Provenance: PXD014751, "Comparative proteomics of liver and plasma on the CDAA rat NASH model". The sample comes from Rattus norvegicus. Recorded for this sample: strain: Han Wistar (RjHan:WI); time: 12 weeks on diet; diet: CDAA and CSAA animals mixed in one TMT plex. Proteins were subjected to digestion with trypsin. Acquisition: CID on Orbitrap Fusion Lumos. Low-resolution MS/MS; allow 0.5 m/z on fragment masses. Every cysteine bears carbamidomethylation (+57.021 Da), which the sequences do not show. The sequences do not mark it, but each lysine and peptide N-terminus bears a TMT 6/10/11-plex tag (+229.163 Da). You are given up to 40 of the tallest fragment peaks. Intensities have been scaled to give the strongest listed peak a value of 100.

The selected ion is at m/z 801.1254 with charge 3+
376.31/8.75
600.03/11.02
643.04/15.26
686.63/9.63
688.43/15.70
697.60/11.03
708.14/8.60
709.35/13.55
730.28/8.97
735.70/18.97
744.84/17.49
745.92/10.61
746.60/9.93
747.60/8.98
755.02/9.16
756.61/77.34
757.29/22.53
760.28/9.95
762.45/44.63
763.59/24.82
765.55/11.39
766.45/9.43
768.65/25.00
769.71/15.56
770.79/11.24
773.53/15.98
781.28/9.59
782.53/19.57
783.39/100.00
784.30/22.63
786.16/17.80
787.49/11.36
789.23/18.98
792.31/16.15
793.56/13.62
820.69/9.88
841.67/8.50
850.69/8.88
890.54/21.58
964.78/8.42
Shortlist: {"LAVIGVLQNFNIQPCEK": 0.90}
PTMs: only the fixed ones
Chemical formula: C103[13C]8H183N25[15N]2O29S
Calculated monoisotopic mass: 2400.3605 Da
Error: -2.5 ppm
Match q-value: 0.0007
Precursor neutral mass: 2400.354 Da
Order not shown by the fragments: L1-V6, L7-F10, N11-I12, P14-E16
Marked peaks:
376.31/8.75 "y1"
600.03/11.02 "?"
643.04/15.26 "b10^2"
686.63/9.63 "?"
688.43/15.70 "?"
697.60/11.03 "?"
708.14/8.60 "?"
709.35/13.55 "?"
730.28/8.97 "?"
735.70/18.97 "?"
744.84/17.49 "?"
745.92/10.61 "?"
746.60/9.93 "?"
747.60/8.98 "?"
755.02/9.16 "?"
756.61/77.34 "b12^2"
757.29/22.53 "?"
760.28/9.95 "?"
762.45/44.63 "y4"
763.59/24.82 "y4+i"
765.55/11.39 "?"
766.45/9.43 "?"
768.65/25.00 "?"
769.71/15.56 "?"
770.79/11.24 "?"
773.53/15.98 "?"
781.28/9.59 "?"
782.53/19.57 "b6"
783.39/100.00 "?"
784.30/22.63 "?"
786.16/17.80 "?"
787.49/11.36 "?"
789.23/18.98 "?"
792.31/16.15 "?"
793.56/13.62 "?"
820.69/9.88 "b13^2"
841.67/8.50 "?"
850.69/8.88 "?"
890.54/21.58 "y5"
964.78/8.42 "?"